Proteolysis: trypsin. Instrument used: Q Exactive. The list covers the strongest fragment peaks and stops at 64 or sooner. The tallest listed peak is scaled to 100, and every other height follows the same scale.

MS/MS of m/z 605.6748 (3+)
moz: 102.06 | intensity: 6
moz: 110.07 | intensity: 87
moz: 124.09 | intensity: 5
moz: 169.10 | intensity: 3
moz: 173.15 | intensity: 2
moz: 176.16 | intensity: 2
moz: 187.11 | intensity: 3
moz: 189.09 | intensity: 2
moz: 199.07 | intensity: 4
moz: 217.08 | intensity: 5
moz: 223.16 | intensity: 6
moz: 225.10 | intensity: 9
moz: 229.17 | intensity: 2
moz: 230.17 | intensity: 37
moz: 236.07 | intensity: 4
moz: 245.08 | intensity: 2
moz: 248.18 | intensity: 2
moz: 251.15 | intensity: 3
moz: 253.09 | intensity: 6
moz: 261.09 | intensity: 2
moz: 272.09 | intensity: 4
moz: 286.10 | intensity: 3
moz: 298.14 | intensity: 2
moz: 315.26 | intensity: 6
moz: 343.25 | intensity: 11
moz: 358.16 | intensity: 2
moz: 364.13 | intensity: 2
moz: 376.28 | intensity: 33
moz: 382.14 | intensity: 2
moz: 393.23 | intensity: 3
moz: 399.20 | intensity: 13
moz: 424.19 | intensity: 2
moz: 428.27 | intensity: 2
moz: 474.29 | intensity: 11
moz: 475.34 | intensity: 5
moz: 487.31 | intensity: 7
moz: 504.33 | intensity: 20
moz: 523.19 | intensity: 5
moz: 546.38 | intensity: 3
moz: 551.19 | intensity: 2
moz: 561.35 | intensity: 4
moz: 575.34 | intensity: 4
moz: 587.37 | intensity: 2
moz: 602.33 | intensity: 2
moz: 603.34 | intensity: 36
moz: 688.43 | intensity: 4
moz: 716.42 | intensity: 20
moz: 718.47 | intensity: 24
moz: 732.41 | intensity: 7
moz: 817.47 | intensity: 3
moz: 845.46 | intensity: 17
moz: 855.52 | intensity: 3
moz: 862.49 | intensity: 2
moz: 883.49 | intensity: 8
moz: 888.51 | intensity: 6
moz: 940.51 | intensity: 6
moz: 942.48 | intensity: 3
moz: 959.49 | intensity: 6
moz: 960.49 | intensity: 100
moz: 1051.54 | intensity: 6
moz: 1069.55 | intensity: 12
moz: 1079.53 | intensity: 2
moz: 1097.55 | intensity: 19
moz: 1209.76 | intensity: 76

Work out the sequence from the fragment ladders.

The precursor sits at m/z 605.6748 with charge 3+, so the neutral mass is 1814.003 Da.

y ions read from the C-terminal end; the starting point is water plus a proton (19.018):
y1 376.28: +357.26 = K(+229.16)
y2 504.33: +128.05 = Q
y4 718.47: +214.14 = a gap (could be L/I + T, in either order)
y5 855.52: +137.05 = H
Gap between the last y ion and the whole peptide (MH+): 959.49 = an unread stretch

Take a proton (1.007) as the start and read the b series from the N-terminus:
b1 343.25: +342.24 = L/I with the terminal +229.16
b2 474.29: +131.04 = M
b3 603.34: +129.05 = E
b4 716.42: +113.08 = L/I
b5 845.46: +129.04 = E
b6 960.49: +115.03 = D
b7 1097.55: +137.06 = H

Reading, N- to C-terminus: (tmt)-LMELEDH<214.14>QK(tmt) (unresolved stretches are given as masses). Any L could be I.

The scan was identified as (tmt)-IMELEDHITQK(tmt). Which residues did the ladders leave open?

214.14 Da is IT, whose residues add up to 214.132.
The peptide's calculated mass is 1814.001 Da.

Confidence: firm
Peaks accounted for:
102.06 imm E
110.07 imm H
217.08 internal ED-CO
223.16 internal HI-CO
225.10 internal DH-CO
230.17 intact tag
245.08 internal ED
251.15 internal HI
253.09 internal DH
261.09 internal ME
315.26 a1
343.25 b1
358.16 internal LED
364.13 internal EDH-H2O
376.28 y1
382.14 internal EDH
428.27 y5^2
474.29 b2
487.31 y2-NH3
504.33 y2
575.34 a3
587.37 y3-H2O
603.34 b3
688.43 a4
716.42 b4
718.47 y4
817.47 a5
845.46 b5
855.52 y5
942.48 b6-H2O
960.49 b6
1069.55 a7
1079.53 b7-H2O
1097.55 b7